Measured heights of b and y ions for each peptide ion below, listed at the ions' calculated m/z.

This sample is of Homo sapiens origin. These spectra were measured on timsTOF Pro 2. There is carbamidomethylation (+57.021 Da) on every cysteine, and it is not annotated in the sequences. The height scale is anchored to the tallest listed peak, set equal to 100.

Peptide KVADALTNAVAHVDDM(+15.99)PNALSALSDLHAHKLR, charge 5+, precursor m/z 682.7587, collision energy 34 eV
228.171 [32] (b_2)
299.208 [37] (b_3)
312.701 [46] (y_5(2+))
414.235 [30] (b_4)
416.298 [30] (y_3)
437.772 [64] (y_7(2+))
485.272 [12] (b_5)
538.802 [45] (y_9(2+))
553.357 [38] (y_4)
595.344 [100] (y_10(2+))
598.356 [34] (b_6)
624.394 [35] (y_5)
630.862 [42] (y_11(2+))
645.862 [23] (b_13(2+))
674.378 [65] (y_12(2+))
699.404 [6] (b_7)
730.920 [51] (y_13(2+))
760.889 [29] (b_15(2+))
761.453 [14] (y_6)
766.439 [24] (y_14(2+))
813.446 [14] (b_8)
834.406 [52] (b_16(2+))
874.537 [6] (y_7)
884.484 [24] (b_9)
939.954 [28] (b_18(2+))
975.473 [47] (b_19(2+))
983.552 [15] (b_10)
989.564 [7] (y_8)
1076.596 [37] (y_9)
1111.050 [32] (b_22(2+))

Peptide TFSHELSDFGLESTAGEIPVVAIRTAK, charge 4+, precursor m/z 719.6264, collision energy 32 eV
459.204 [42] (b_8(2+))
475.299 [24] (y_4)
477.808 [97] (y_9(2+))
532.738 [40] (b_9(2+))
534.350 [29] (y_10(2+))
602.257 [27] (b_5)
627.382 [56] (y_12(2+))
659.420 [30] (y_6)
662.901 [52] (y_13(2+))
713.425 [34] (y_14(2+))
715.341 [21] (b_6)
756.941 [100] (y_15(2+))
758.488 [13] (y_7)
776.352 [30] (b_14(2+))
802.373 [17] (b_7)
821.462 [15] (y_16(2+))
857.557 [57] (y_8)
917.400 [12] (b_8)
954.609 [53] (y_9)
1064.468 [22] (b_9)
1121.490 [21] (b_10)
1234.574 [13] (b_11)

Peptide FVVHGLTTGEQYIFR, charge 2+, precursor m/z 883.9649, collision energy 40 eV
322.187 [20] (y_2)
435.271 [42] (y_3)
483.271 [100] (b_4)
540.293 [34] (b_5)
598.335 [70] (y_4)
653.377 [35] (b_6)
726.393 [21] (y_5)
754.425 [38] (b_7)
855.436 [28] (y_6)
855.472 [36] (b_8)
912.457 [46] (y_7)
912.494 [17] (b_9)
1013.505 [23] (y_8)
1041.536 [27] (b_10)
1114.553 [23] (y_9)
1227.637 [18] (y_10)
1284.658 [22] (y_11)
1421.717 [13] (y_12)
1445.742 [31] (b_13)
1520.786 [20] (y_13)

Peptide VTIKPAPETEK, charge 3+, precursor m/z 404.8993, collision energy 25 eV
377.203 [86] (y_3)
450.245 [61] (y_8(2+))
469.271 [18] (b_9(2+))
506.246 [19] (y_4)
539.355 [27] (b_5)
557.311 [69] (y_10(2+))
603.298 [100] (y_5)
610.392 [26] (b_6)
674.336 [33] (y_6)
771.388 [87] (y_7)
899.483 [94] (y_8)

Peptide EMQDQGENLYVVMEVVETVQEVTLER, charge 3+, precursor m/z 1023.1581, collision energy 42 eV
304.162 [100] (y_2)
617.362 [65] (y_5)
632.234 [68] (b_5)
746.404 [32] (y_6)
874.463 [52] (y_7)
973.531 [56] (y_8)
1074.579 [32] (y_9)
1203.622 [49] (y_10)
1208.489 [44] (b_10)
1282.649 [44] (y_22(2+))
1307.557 [52] (b_11)

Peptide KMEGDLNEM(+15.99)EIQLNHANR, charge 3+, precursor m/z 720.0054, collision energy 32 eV
360.199 [44] (y_3)
362.696 [43] (y_6(2+))
389.185 [67] (b_3)
497.258 [42] (y_4)
532.723 [60] (b_9(2+))
597.244 [67] (b_10(2+))
611.301 [45] (y_5)
674.318 [16] (b_6)
724.385 [39] (y_6)
788.361 [52] (b_7)
852.443 [100] (y_7)
856.905 [46] (y_14(2+))
899.909 [45] (b_15(2+))
917.403 [53] (b_8)
949.937 [69] (y_16(2+))
965.528 [19] (y_8)
1015.457 [49] (y_17(2+))
1064.439 [83] (b_9)
1094.570 [29] (y_9)
1193.481 [39] (b_10)
1306.565 [36] (b_11)

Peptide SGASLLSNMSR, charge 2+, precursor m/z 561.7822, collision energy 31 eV
303.130 [24] (b_4)
393.191 [23] (y_3)
416.214 [21] (b_5)
507.234 [32] (y_4)
529.298 [4] (b_6)
594.266 [100] (y_5)
707.350 [76] (y_6)
820.435 [35] (y_7)
907.467 [54] (y_8)
948.445 [31] (b_10)
978.504 [19] (y_9)
1035.525 [4] (y_10)

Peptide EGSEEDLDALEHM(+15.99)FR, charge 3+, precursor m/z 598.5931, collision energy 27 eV
403.146 [53] (b_4)
424.708 [32] (y_6(2+))
517.740 [81] (y_8(2+))
574.282 [99] (y_9(2+))
606.282 [45] (y_4)
631.795 [100] (y_10(2+))
647.216 [39] (b_6)
696.317 [70] (y_11(2+))
735.324 [42] (y_5)
804.354 [74] (y_13(2+))
832.865 [47] (y_14(2+))
848.408 [61] (y_6)
875.326 [64] (b_8)
946.364 [41] (b_9)
1034.472 [60] (y_8)